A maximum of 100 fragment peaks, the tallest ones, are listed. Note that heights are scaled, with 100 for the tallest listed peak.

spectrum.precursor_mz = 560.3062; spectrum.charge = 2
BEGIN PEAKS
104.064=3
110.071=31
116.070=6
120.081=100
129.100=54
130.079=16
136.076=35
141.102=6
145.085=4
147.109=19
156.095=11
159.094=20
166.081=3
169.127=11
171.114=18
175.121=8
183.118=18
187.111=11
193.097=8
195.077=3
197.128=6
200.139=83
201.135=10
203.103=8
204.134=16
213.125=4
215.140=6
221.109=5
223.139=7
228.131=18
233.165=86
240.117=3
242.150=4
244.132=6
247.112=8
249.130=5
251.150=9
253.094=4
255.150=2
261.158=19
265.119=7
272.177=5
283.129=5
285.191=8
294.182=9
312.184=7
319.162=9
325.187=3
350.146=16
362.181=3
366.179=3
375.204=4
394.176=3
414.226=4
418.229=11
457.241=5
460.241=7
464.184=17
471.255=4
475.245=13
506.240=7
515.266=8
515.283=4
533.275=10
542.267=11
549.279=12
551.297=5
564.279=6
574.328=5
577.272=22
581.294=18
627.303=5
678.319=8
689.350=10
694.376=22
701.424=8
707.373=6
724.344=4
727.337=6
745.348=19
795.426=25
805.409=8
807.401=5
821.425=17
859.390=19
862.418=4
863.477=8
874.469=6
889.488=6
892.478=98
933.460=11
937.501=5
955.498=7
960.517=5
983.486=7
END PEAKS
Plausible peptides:
- NLPTLYVDGK, firm, 99%
PTMs: none | Molecular formula: C51H82N12O16 | Mass error: +0.6 ppm | Intensity explained: 28% | Cleavages seen: 7 of 9 | Measured neutral mass: 1118.598 Da
Explained peaks:
892.478: y(8)
200.139: a(2)
136.076: immonium Y
795.426: y(7)
694.376: y(6)
228.131: b(2)
581.294: y(5)
204.134: y(2)
418.229: y(4)
689.350: internal PTLYVD
319.162: y(3)
874.469: y(8)-H2O
551.297: precursor-H2O++
325.187: b(3)

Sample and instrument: Cleaved with trypsin.